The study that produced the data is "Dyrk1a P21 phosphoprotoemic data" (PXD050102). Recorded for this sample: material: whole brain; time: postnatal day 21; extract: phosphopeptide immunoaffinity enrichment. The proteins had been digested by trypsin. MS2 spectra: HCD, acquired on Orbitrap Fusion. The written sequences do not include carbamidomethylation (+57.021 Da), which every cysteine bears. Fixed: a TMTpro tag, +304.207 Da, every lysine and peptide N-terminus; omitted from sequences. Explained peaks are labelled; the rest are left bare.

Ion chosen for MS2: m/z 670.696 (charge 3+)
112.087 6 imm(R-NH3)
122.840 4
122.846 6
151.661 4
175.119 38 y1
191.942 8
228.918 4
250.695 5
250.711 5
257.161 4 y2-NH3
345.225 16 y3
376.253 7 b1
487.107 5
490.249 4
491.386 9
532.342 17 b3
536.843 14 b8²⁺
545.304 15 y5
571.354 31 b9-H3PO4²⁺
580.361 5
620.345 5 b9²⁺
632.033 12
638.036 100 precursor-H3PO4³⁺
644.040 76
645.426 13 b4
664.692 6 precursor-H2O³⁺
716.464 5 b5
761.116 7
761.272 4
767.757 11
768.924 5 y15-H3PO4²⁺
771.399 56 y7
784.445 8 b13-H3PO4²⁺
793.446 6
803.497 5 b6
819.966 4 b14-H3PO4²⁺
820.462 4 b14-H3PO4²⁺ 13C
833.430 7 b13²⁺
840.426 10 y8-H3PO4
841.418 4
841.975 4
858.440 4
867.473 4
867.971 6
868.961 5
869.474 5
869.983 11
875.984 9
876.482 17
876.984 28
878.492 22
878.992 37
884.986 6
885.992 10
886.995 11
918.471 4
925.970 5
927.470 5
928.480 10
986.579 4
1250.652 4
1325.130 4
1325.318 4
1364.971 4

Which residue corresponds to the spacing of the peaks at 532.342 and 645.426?
Taking the difference yields 113.084, in agreement with leucine or isoleucine (L/I), residue mass 113.084.

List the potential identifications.
AGVLASLRS(ph)PEAEAVR (high)

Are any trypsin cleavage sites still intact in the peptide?
1, after R8.

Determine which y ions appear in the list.
y1, y3, y5 and y7.

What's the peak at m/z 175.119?
m/z 175.119: y1, the last residue (R), charge 1+.

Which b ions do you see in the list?
b1, b3, b4, b5, b6, b8, b9 and b13.